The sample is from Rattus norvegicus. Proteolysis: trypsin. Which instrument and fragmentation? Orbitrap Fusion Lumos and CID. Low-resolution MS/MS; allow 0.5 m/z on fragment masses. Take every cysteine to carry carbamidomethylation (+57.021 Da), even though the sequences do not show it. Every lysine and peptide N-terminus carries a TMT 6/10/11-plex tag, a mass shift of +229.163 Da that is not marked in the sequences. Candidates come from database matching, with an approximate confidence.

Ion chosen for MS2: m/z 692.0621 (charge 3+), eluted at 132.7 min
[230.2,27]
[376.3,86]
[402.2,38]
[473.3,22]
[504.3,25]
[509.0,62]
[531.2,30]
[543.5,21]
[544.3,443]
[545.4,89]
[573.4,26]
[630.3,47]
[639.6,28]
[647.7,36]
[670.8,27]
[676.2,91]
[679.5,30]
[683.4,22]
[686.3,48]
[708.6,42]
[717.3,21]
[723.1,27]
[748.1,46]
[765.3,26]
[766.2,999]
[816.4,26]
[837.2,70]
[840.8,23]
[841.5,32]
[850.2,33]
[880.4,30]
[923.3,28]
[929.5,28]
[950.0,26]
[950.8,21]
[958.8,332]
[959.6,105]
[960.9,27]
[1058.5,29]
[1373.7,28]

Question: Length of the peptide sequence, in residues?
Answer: Its length is 12 residues.

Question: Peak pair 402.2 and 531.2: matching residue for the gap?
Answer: A gap of 129.0 fits glutamate (E), residue mass 129.0.

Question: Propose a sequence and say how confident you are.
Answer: GDEVWIEKDPAK
Est. probability: 99%

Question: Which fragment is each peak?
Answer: 766.2 = b9²⁺, 544.3 = y3, 545.4 = y3 M+1, 376.3 = y1, 837.2 = y10²⁺, 509.0 = y5²⁺, 630.3 = b4, 708.6 = b8²⁺, 402.2 = b2, 850.2 = b11²⁺, 531.2 = b3, 1058.5 = b7, 929.5 = b6, 723.1 = y8²⁺, 573.4 = y6²⁺, 816.4 = b5

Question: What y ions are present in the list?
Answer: y1, y3, y5, y6, y8 and y10.

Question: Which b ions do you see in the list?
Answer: b2, b3, b4, b5, b6, b7, b8, b9 and b11.

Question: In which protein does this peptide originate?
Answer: Complement C1q subcomponent subunit A (C1qa, P31720), residues 212 to 223.

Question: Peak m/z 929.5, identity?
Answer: The ion b6 accounts for m/z 929.5: the first 6 residues (GDEVWI), charge 1+.